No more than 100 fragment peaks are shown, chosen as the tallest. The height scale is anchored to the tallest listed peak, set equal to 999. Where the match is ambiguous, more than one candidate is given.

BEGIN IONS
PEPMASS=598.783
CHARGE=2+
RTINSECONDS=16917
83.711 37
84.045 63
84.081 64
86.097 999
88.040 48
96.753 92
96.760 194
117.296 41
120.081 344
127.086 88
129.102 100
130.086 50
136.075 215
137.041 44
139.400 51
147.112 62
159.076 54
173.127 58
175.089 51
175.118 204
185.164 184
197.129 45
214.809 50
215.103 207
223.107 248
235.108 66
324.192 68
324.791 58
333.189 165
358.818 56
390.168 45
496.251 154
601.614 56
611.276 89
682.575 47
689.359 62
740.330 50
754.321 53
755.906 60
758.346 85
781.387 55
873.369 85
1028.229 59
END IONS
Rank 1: [-17.0265]-QLVDFDYASR (prob. 99%)
PTMs: cyclisation to pyroglutamate on the N-terminus; Cleavages seen: 6 of 9; Measured neutral mass: 1195.551 Da; Residues whose order the peaks leave open: Q1-V3, A8-S9
Explained peaks: 175.118 (y_1 +R), 333.189 (y_3 +AS), 496.251 (y_4 +Y), 611.276 (y_5 +D), 758.346 (y_6 +F), 873.369 (y_7 +D), 324.192 (b_3 +[-17.0265]-QLV), 740.330 (y_6-H2O), 84.045 (a_1), 197.129 (a_2), 159.076 (internal-AS), 215.103 (internal-VD), 235.108 (internal-YA), 86.097 (L/I immonium), 88.040 (D immonium), 120.081 (F immonium), 136.075 (Y immonium)

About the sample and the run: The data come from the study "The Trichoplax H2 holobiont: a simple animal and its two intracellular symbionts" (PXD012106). Organism(s): Trichoplax sp. H2. Experimental condition: material: whole animals. The proteins underwent trypsin digestion. The instrument in this experiment was Q Exactive; ions were fragmented by HCD.